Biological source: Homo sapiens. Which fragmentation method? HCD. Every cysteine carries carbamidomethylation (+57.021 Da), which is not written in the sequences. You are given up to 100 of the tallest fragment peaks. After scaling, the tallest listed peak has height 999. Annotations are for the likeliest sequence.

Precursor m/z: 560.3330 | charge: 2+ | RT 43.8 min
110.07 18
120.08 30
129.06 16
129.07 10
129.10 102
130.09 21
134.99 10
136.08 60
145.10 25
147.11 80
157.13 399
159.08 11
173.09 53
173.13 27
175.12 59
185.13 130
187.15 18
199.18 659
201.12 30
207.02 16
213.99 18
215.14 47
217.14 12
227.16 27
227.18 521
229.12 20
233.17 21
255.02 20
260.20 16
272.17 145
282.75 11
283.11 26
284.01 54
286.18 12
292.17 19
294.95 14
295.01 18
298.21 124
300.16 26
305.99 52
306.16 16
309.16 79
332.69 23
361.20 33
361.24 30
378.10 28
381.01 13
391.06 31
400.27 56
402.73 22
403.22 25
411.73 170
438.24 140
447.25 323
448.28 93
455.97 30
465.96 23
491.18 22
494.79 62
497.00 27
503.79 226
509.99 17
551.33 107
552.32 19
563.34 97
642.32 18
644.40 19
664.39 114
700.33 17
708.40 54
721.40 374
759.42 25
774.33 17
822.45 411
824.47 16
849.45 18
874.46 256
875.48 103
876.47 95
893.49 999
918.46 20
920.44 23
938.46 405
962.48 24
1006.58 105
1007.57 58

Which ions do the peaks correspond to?
y8	893.49
a2	199.18
b2	227.18
y7	822.45
internal-LA-CO	157.13
y6	721.40
y8++	447.25
y9++	503.79
y7++	411.73
y2	272.17
y8-H2O++	438.24
internal-LA	185.13
b3	298.21
y5	664.39
precursor-H2O++	551.33
y9	1006.58
y8-H2O	875.48
y4	563.34
y8-NH3	876.47
y9-H2O++	494.79
immonium Y	136.08
y1	175.12
y3	400.27
internal-AT	173.09
y6++	361.20
internal-AT-CO	145.10
y5++	332.69
y7-H2O++	402.73
internal-YK	292.17
internal-LAT	286.18
internal-TG	159.08

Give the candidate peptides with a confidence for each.
ILATGTYKPR
Estimated probability: 99%

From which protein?
Nucleolar protein 10 (NOL10, Q9BSC4), residues 67 to 76.